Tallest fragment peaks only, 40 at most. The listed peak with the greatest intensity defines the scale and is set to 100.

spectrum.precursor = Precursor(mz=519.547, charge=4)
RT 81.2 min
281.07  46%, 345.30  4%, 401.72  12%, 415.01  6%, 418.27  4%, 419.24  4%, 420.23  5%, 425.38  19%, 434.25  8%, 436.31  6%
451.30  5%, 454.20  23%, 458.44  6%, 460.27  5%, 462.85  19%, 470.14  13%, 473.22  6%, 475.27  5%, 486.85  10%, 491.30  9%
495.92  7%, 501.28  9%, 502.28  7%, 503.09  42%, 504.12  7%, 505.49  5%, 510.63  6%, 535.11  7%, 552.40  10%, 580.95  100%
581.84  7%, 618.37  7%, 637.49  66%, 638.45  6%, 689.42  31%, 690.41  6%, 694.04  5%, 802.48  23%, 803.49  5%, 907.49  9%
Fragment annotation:
- b5(2+), 401.72
- y12(3+), 425.38
- y8(2+), 460.27
- y4, 473.22
- a2, 475.27
- y9(2+), 495.92
- y10(2+), 552.40
- y11(2+), 580.95
- b3, 618.37
- y12(2+), 637.49
- b4, 689.42
- b4 M+1, 690.41
- y13(2+), 694.04
- b5, 802.48
- b5 M+1, 803.49
Matches:
1) (tmtpro)-VVDAILGLAHHGN(deam)GQLR [95%]
Modifications: a TMTpro tag on the N-terminus and deamidation on N13
Theoretical neutral mass: 2074.1608 Da
Intensity explained: 53%
Bonds covered: 8 of 16
Protein: Probable cysteine--tRNA ligase, mitochondrial (CARS2, Q9HA77)
Residues whose order the peaks leave open: V1-D3, H10-N13, G14-R17

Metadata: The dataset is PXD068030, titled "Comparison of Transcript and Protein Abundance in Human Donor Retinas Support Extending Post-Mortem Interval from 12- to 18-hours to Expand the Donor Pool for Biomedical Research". Species of origin: Homo sapiens. Conditions of this sample: material: retina (macular punch inferior to fovea); mixed in multiplex: post-mortem interval 12 h and 18 h, 7 donors; fraction: high pH fraction 32% acetonitrile. Proteolytic enzyme: trypsin. Recorded with CID fragmentation (instrument: Orbitrap Eclipse). Fragments were measured at unit resolution, so match them within 0.5 m/z.